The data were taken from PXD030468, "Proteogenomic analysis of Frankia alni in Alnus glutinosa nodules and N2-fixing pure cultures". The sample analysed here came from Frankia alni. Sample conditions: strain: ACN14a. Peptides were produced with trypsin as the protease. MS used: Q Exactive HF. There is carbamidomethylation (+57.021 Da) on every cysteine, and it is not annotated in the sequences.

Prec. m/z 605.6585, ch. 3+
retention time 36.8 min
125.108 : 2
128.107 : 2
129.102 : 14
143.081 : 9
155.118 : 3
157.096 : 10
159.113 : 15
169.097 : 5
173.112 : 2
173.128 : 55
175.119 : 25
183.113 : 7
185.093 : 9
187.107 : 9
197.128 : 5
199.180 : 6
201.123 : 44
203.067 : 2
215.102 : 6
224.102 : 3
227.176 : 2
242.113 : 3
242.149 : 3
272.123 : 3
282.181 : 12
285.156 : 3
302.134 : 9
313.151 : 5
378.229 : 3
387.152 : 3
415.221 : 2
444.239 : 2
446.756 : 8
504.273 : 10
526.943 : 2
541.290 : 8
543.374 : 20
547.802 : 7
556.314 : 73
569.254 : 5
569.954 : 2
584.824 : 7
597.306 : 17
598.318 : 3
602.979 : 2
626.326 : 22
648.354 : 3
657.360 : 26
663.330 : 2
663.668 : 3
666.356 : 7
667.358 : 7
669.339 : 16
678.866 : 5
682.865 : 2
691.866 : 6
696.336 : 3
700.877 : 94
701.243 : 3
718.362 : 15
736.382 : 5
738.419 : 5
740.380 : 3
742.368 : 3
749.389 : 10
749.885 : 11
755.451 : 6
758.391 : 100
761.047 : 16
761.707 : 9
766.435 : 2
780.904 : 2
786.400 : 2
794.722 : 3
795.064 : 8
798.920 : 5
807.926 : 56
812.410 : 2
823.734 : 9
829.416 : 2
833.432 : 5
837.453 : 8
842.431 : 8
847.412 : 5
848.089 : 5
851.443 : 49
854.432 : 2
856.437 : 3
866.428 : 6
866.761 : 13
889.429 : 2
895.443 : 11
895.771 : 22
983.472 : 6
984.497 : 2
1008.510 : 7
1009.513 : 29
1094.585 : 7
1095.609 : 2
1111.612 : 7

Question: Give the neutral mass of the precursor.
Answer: 1813.954 Da, from (m/z − 1.00728) × 3.

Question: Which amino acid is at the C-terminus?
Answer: It is arginine (R).

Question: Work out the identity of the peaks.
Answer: 175.12 [y1 +R] | 543.37 [y4 +VLR] | 755.45 [y6 +PD] | 378.23 [y6++] | 1111.61 [y10] | 556.31 [y10++] | 657.36 [y12++ +TT] | 700.88 [y13++ +S] | 758.39 [y14++ +D] | 807.93 [y15++ +V] | 851.44 [y16++ +S] | 201.12 [b2 +LS] | 415.22 [b4 +VD] | 738.42 [y6-NH3] | 1094.59 [y10-NH3] | 547.80 [y10-NH3++] | 648.35 [y12-H2O++] | 691.87 [y13-H2O++] | 749.39 [y14-H2O++] | 749.89 [y14-NH3++] | 798.92 [y15-H2O++] | 842.43 [y16-H2O++] | 183.11 [b2-H2O] | 282.18 [b3-H2O] | 854.43 [b9-H2O] | 812.41 [b16-NH3++] | 173.13 [a2] | 159.11 [int. SV-CO] | 169.10 [int. PA] | 187.11 [int. SV] | 203.07 [int. DS] | 215.10 [int. VD] | 302.13 [int. SVD] | 569.25 [int. PASTPD]

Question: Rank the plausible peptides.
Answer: LSVDSTTPASTPDVLRR
Confidence: almost certain, 99%

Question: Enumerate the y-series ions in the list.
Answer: y1, y4, y6, y10, y12, y13, y14, y15 and y16.

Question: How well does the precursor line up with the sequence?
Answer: Calculated m/z 605.6584 implies an error of +0.2 ppm.

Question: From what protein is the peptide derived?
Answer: HTH cro/C1-type domain-containing protein (FRAAL5620, Q0RE59), residues 256 to 272.